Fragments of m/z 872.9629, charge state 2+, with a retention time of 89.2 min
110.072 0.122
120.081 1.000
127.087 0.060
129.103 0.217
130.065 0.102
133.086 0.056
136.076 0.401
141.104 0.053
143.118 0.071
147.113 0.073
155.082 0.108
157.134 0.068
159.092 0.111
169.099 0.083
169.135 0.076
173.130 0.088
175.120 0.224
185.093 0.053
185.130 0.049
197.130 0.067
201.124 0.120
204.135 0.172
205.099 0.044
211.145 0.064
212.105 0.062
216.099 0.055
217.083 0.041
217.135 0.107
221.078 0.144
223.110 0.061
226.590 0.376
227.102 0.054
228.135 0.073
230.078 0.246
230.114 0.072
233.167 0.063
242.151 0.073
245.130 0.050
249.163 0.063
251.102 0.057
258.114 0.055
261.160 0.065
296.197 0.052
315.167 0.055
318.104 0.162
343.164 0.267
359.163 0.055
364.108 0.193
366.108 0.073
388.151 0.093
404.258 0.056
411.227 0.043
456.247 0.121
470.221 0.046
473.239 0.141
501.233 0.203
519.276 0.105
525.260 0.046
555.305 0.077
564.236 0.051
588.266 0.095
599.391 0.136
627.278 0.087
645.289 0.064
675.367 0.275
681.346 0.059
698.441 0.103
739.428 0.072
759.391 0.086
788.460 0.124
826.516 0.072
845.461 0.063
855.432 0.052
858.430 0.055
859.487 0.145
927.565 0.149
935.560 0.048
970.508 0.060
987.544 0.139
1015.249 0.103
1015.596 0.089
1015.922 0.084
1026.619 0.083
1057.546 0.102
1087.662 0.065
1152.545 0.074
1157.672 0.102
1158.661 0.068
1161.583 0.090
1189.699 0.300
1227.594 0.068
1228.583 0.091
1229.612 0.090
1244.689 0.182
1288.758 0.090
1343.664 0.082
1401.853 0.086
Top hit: [Gln->pyro-Glu]-QEFISGLQALGVDSIGK
Match confidence: 0.99
Backbone bonds with an ion: 12 of 16
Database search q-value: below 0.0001
Protein match: Defective in cullin neddylation protein (At3g12760, Q9LTV9)
Protein's organism: Arabidopsis thaliana
Order taken from the database: Q1-F3, G11-V12, S14-I15
Peak assignments: {"imm(F)": 120.081, "y1-H2O": 129.103, "y1": 147.113, "y2": 204.135, "int ALG": 242.151, "b3": 388.151, "y4": 404.258, "a4": 473.239, "b4": 501.233, "y5": 519.276, "b5": 588.266, "b6-H2O": 627.278, "b6": 645.289, "y7": 675.367, "y8": 788.460, "y9": 859.487, "y10-NH3": 970.508, "y10": 987.544, "y12": 1157.672, "y13": 1244.689}
Likely interfering peptide: DNILVYVTQVPTLLR [z=2] - y1 175.120, b2 230.078, b3 343.164, b4 456.247, y5 599.391, y7 826.516, y8 927.565, y10 1189.699, y11 1288.758, y12 1401.853

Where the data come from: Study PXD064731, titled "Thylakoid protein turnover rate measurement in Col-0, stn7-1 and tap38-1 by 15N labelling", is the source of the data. Source organism: Arabidopsis thaliana. The sample: strain: Col-0; genotype: wild type; treatment: 15N metabolic labelling. The digesting enzyme was trypsin. Acquisition: HCD on Orbitrap Exploris 240.